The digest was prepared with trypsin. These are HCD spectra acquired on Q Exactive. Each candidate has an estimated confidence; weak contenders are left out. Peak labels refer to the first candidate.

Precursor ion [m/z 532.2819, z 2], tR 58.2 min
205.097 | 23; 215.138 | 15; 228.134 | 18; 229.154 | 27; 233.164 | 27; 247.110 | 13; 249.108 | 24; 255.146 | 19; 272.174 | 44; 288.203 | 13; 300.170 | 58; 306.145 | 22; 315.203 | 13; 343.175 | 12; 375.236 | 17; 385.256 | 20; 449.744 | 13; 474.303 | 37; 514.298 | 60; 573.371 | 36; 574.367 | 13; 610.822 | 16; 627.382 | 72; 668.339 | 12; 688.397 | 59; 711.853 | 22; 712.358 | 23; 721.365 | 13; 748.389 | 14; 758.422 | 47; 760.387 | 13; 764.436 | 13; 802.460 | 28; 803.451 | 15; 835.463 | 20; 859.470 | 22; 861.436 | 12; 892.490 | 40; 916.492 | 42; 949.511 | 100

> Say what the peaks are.
205.097 [b2] | 255.146 [y2-NH3] | 272.174 [y2] | 306.145 [b3] | 385.256 [y3] | 449.744 [y8-H2O²⁺] | 514.298 [y4] | 627.382 [y5] | 758.422 [y6] | 859.470 [y7] | 916.492 [y8]

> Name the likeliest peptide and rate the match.
1. FGTMIEIPR	0.99

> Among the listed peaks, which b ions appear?
b2 and b3.